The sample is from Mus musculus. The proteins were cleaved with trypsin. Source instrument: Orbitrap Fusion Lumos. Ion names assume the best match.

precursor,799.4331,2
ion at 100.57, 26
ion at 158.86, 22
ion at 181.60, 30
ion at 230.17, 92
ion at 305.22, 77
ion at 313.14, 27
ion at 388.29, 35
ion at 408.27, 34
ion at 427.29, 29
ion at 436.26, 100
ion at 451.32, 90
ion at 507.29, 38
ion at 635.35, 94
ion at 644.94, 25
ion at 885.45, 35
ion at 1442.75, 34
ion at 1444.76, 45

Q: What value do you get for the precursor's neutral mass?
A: Mass (neutral) 1596.852 Da, computed as (m/z − 1.00728) × 2.

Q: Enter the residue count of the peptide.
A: 8 residues long.

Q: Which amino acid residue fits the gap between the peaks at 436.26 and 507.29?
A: With a residue mass of 71.04, alanine (A) matches the gap of 71.03.

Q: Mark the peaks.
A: 451.32 = y1 +K[TMTpro], 436.26 = b1 +[TMTpro]-M, 507.29 = b2 +A, 635.35 = b3 +Q, 885.45 = b5 +YS, 408.27 = a1, 305.22 = cleaved tag

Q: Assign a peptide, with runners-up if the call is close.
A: [TMTpro]-MAQYSFDK[TMTpro]
Conf.: 98%
Lower-ranked matches: none

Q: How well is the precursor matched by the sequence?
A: Calculation gives m/z 799.4306, hence an error of +3.1 ppm.

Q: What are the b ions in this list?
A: b1, b2, b3 and b5.

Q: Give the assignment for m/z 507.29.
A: The m/z 507.29 peak is b2, meaning the first 2 residues (MA), charge 1+.